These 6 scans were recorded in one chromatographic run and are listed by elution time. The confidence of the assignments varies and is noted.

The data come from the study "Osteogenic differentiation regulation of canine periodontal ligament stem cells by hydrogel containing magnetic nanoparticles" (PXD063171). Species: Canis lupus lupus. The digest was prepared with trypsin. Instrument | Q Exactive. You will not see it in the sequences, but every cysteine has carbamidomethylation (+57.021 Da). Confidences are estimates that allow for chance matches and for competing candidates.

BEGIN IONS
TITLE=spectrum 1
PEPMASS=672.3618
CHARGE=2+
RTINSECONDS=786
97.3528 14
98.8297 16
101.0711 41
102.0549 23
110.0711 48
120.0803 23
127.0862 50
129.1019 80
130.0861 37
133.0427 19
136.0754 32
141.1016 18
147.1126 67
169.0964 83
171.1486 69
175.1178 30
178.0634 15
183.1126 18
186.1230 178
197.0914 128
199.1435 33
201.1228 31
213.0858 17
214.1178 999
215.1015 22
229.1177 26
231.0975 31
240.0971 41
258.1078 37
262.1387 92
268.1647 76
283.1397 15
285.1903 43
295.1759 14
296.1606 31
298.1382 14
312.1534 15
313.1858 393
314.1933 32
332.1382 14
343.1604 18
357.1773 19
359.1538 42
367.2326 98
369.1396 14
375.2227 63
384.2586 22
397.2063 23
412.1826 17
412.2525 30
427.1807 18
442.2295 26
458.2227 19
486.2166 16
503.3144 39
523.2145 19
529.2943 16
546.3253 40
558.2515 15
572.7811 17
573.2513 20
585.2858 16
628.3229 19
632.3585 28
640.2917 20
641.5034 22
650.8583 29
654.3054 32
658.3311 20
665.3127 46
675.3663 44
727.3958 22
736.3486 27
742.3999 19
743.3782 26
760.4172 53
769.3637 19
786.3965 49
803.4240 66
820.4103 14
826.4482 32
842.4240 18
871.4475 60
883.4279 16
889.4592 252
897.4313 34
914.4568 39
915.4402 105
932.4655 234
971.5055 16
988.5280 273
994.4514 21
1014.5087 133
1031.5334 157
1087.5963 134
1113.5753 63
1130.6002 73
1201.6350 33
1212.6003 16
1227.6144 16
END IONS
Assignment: VNVVEQEK[+43.0058]IDK (highly likely)
Precursor error: -0.1 ppm; Matched intensity: 62%
Interpreted peaks: imm(Q) at 101.0711 | imm(E) at 102.0549 | y1-H2O at 129.1019 | y1-NH3 at 130.0861 | y1 at 147.1126 | internal-VV-CO at 171.1486 | a2 at 186.1230 | b2-NH3 at 197.0914 | internal-VV at 199.1435 | internal-VE-CO at 201.1228 | b2 at 214.1178 | internal-VE at 229.1177 | internal-EQ-H2O at 240.0971 | internal-EQ at 258.1078 | y2 at 262.1387 | a3 at 285.1903 | b3-H2O at 295.1759 | b3-NH3 at 296.1606 | b3 at 313.1858 | internal-VEQ at 357.1773 | y3 at 375.2227 | a4 at 384.2586 | b4 at 412.2525 | internal-NVVE at 442.2295 | y7-NH3++ at 458.2227 | internal-VEQE at 486.2166 | y4-NH3 at 529.2943 | y4 at 546.3253 | internal-EQEK[+43.0058] at 558.2515 | y5 at 675.3663 | y6-NH3 at 786.3965 | y6 at 803.4240 | y7-H2O at 914.4568 | y7-NH3 at 915.4402 | y7 at 932.4655 | y8-NH3 at 1014.5087 | y8 at 1031.5334 | y9-NH3 at 1113.5753 | y9 at 1130.6002 | y10-NH3 at 1227.6144

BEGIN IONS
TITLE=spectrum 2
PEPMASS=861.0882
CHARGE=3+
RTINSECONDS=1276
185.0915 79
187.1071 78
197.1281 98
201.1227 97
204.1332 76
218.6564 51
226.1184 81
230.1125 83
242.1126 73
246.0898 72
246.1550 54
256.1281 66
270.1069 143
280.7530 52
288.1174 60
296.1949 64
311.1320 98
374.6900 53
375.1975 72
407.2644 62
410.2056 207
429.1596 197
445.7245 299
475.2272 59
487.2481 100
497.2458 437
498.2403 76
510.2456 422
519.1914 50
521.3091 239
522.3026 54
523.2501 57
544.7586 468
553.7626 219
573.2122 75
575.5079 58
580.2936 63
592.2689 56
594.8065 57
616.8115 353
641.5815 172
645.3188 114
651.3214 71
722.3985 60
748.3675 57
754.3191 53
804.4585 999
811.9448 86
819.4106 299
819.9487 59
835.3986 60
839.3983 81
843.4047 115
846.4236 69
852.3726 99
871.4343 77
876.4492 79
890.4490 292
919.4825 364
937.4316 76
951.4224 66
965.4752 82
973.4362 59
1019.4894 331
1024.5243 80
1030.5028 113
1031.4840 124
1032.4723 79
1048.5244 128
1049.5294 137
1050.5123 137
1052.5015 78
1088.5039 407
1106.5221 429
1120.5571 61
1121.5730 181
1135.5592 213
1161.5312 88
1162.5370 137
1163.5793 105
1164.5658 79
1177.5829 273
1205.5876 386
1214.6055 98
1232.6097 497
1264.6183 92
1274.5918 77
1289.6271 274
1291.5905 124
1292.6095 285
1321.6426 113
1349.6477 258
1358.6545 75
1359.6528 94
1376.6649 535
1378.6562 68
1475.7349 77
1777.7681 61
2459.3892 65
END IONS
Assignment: [+26.0157]-AGDARPGPAAESVSGPSEDPSVNFLK (more likely than not)
Interpreted peaks: internal-PS at 185.0915 | internal-SV at 187.1071 | y3++ at 204.1332 | internal-GPA at 226.1184 | a3 at 242.1126 | b3 at 270.1069 | internal-AES at 288.1174 | b8++ at 374.6900 | y3 at 407.2644 | b9++ at 410.2056 | internal-PSED at 429.1596 | b10++ at 445.7245 | b5 at 497.2458 | b11++ at 510.2456 | y4 at 521.3091 | internal-PGPAAE at 523.2501 | b12-H2O++ at 544.7586 | b12++ at 553.7626 | y11++ at 616.8115 | y12++ at 645.3188 | b7 at 651.3214 | b8 at 748.3675 | y7 at 804.4585 | b9 at 819.4106 | y16++ at 846.4236 | b10 at 890.4490 | y8 at 919.4825 | b11 at 1019.4894 | y9-H2O at 1030.5028 | y9-NH3 at 1031.4840 | y9 at 1048.5244 | y9 13C at 1049.5294 | b12-H2O at 1088.5039 | b12 at 1106.5221 | y10 at 1135.5592 | b24++ at 1161.5312 | b13 at 1205.5876 | y11-H2O at 1214.6055 | y11 at 1232.6097 | a14 at 1264.6183 | b14-H2O at 1274.5918 | y12 at 1289.6271 | b14 at 1292.6095 | a15 at 1321.6426 | b15 at 1349.6477 | y13-H2O at 1358.6545 | y13-NH3 at 1359.6528 | y13 at 1376.6649 | y14 at 1475.7349 | b19 at 1777.7681

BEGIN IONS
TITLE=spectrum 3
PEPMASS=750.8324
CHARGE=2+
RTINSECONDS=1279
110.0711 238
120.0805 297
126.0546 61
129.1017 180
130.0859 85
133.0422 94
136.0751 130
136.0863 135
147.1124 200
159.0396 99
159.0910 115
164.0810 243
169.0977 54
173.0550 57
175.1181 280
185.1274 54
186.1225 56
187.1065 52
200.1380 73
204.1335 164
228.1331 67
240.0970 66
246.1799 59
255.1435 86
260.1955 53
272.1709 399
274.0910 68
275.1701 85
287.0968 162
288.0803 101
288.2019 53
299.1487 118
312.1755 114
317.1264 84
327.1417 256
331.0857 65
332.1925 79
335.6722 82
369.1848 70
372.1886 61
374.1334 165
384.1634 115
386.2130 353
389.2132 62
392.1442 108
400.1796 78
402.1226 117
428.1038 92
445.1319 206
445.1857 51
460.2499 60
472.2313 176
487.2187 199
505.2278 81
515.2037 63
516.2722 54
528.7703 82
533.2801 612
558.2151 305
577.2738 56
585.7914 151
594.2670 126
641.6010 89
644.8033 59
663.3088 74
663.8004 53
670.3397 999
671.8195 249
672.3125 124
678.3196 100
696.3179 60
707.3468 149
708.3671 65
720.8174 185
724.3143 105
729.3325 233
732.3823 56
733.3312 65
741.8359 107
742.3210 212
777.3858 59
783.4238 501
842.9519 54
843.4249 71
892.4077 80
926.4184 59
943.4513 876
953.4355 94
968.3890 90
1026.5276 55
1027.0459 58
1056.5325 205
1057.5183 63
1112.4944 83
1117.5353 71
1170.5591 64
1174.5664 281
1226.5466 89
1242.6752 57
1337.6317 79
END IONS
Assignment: [+43.0058]-DGDNLCLHFNPR (highly likely)
Precursor error: -4.9 ppm; Matched intensity: 53%
Interpreted peaks: imm(H) at 110.0711 | imm(F) at 120.0805 | imm(C(cam)) at 133.0422 | b1 at 159.0396 | internal-GD at 173.0550 | y1 at 175.1181 | internal-NL-CO at 200.1380 | internal-NL at 228.1331 | y2-NH3 at 255.1435 | y2 at 272.1709 | internal-GDN at 287.0968 | b3 at 331.0857 | y3-NH3 at 369.1848 | y3 at 386.2130 | internal-GDNL at 400.1796 | b4-NH3 at 428.1038 | b4 at 445.1319 | y7++ at 472.2313 | y8++ at 528.7703 | y4 at 533.2801 | b5 at 558.2151 | y9-NH3++ at 577.2738 | y9++ at 585.7914 | y11-NH3++ at 663.3088 | y5 at 670.3397 | y11++ at 671.8195 | p-H2O++ at 741.8359 | p-NH3++ at 742.3210 | y6 at 783.4238 | y7-NH3 at 926.4184 | y7 at 943.4513 | b8 at 968.3890 | y8 at 1056.5325

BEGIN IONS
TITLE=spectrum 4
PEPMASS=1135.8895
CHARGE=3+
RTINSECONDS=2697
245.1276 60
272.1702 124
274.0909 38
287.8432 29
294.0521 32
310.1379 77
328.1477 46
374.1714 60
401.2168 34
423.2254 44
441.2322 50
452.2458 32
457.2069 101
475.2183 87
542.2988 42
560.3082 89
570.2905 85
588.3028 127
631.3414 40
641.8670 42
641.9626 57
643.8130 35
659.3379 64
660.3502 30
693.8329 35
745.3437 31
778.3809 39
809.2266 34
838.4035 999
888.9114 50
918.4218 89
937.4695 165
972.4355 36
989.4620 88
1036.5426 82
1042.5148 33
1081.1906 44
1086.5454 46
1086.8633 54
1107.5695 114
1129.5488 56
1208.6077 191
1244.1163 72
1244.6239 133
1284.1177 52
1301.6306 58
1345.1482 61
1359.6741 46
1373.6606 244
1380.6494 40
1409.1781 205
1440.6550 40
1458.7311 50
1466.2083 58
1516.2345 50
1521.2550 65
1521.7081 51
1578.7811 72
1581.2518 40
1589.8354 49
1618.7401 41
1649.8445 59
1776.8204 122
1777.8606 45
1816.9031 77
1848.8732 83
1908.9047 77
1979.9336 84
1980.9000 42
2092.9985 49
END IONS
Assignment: FPETIAGSDAPSLATVAGTCVDHAVVPPGGEEPR via the M+1 peak (almost certain)
Matched intensity: 71%
Interpreted peaks: b2 at 245.1276 | y2 at 272.1702 | internal-PET-H2O at 310.1379 | internal-PET at 328.1477 | b3 at 374.1714 | y3 at 401.2168 | internal-PETI at 441.2322 | b4-H2O at 457.2069 | b4 at 475.2183 | a5 at 560.3082 | b5-H2O at 570.2905 | b5 at 588.3028 | a6 at 631.3414 | b6 at 659.3379 | y8 at 838.4035 | y17++ at 888.9114 | b9 at 918.4218 | y9 at 937.4695 | b10 at 989.4620 | y10 at 1036.5426 | y11 at 1107.5695 | p-H2O+++ at 1129.5488 | y24++ at 1208.6077 | y25++ at 1244.1163 | y12 at 1244.6239 | b26++ at 1284.1177 | y26++ at 1301.6306 | y27++ at 1345.1482 | y13 at 1359.6741 | y28++ at 1373.6606 | y29++ at 1409.1781 | b15 at 1458.7311 | y31++ at 1516.2345 | y15 at 1618.7401 | y17 at 1776.8204

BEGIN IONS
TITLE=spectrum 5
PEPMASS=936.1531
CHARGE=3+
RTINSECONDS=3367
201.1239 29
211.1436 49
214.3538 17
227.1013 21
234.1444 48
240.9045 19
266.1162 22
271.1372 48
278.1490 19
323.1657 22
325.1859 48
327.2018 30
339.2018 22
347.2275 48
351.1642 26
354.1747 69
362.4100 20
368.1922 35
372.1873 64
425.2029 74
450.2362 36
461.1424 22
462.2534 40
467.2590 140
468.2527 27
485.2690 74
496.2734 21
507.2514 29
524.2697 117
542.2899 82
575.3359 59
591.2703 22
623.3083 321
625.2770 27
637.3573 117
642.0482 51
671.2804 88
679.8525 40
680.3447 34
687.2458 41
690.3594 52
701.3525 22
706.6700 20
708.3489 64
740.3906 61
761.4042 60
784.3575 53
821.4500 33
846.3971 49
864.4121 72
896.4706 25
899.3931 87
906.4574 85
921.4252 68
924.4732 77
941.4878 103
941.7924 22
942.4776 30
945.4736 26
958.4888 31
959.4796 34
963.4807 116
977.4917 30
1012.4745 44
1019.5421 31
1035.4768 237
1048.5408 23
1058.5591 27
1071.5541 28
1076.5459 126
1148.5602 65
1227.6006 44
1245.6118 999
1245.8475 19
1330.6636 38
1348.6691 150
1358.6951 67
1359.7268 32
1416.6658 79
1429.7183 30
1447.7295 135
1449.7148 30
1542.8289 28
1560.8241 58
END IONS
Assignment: GNVTLGPTPSPPTEVIPINCADIDLSK via the M+1 peak (almost certain)
Matched intensity: 70%
Interpreted peaks: internal-VT at 201.1239 | internal-IP at 211.1436 | y2 at 234.1444 | b3 at 271.1372 | internal-PIN at 325.1859 | y3 at 347.2275 | b4-H2O at 354.1747 | b4 at 372.1873 | internal-PPTE at 425.2029 | internal-NCAD at 461.1424 | y4 at 462.2534 | b5-H2O at 467.2590 | b5 at 485.2690 | internal-PPTEV at 524.2697 | b6 at 542.2899 | y5 at 575.3359 | y11++ at 623.3083 | internal-PPTEVI at 637.3573 | internal-PINCAD at 671.2804 | y12++ at 679.8525 | y6 at 690.3594 | b8 at 740.3906 | y7 at 761.4042 | b10-H2O at 906.4574 | y8 at 921.4252 | b10 at 924.4732 | y17++ at 941.4878 | y9 at 1035.4768 | y10 at 1148.5602 | y11-H2O at 1227.6006 | y11 at 1245.6118 | b14-H2O at 1330.6636 | b14 at 1348.6691 | y12 at 1358.6951 | b15-H2O at 1429.7183 | b15 at 1447.7295 | b16-H2O at 1542.8289 | b16 at 1560.8241

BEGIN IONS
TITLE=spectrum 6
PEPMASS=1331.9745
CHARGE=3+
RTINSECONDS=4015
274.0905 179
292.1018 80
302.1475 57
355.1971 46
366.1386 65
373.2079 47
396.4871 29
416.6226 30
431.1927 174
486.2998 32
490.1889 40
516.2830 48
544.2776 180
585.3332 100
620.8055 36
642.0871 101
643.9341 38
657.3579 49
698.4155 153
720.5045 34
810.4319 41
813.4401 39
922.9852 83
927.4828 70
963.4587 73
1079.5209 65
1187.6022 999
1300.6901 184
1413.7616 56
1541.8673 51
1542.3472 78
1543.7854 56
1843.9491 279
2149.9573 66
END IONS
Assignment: TLSAISSSTDPSSYDGFGPFMPGFEIIPYNDLPALER via the M+2 peak (highly likely)
Matched intensity: 70%
Interpreted peaks: internal-FGP at 302.1475 | b4-H2O at 355.1971 | b4 at 373.2079 | internal-PGFE at 431.1927 | internal-PYND at 490.1889 | internal-PGFEI at 544.2776 | y5 at 585.3332 | internal-PGFEII at 657.3579 | y6 at 698.4155 | y7 at 813.4401 | y8 at 927.4828 | b10 at 963.4587 | y10 at 1187.6022 | y11 at 1300.6901 | y12 at 1413.7616 | y16 at 1843.9491